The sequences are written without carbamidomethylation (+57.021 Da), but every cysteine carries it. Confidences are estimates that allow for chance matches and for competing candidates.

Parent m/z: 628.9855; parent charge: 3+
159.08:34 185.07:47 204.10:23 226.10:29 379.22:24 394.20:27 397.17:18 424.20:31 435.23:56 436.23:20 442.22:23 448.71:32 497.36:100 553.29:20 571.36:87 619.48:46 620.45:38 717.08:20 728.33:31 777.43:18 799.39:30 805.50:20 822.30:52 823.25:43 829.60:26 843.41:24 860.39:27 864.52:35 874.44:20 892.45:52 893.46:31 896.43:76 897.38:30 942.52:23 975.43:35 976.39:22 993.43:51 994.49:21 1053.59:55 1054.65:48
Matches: {"R[Label:13C(6)15N(4)]VQPQWSPPAGTQPCR[Label:13C(6)15N(4)]": "99%"}
Mods: a heavy SILAC label on R1 and a heavy SILAC label on R16 | Chemical formula: C68[13C]12H125N19[15N]8O23S | Error: +1.0 ppm | Intensity explained: 53% | Backbone bonds with an ion: 10 of 15 | Protein match: Cysteine--tRNA ligase, cytoplasmic (CARS1, P49589) | Location: 13-28 | Protein's organism: Homo sapiens | Precursor neutral mass: 1883.935 Da | Residues whose order the peaks leave open: V2-Q3, P4-Q5, G11-Q13, P14-C15
Interpreted peaks: 159.08 = imm. W, 185.07 = y1, 394.20 = b3, 424.20 = y3-H2O, 442.22 = y3, 448.71 = y8^2, 497.36 = y9^2, 553.29 = y4-NH3, 619.48 = b5, 728.33 = y6, 777.43 = a6, 799.39 = y7, 805.50 = b6, 860.39 = y15^2, 874.44 = b7-H2O, 892.45 = b7, 893.46 = b7 isotope, 896.43 = y8, 897.38 = y8 isotope, 993.43 = y9, 994.49 = y9 isotope

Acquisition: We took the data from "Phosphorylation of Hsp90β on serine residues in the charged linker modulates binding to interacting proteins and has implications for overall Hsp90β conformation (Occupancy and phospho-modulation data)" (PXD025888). Taxonomy: Homo sapiens. The spectra were recorded on Orbitrap Fusion. Fragments were measured at unit resolution, so match them within 0.5 m/z.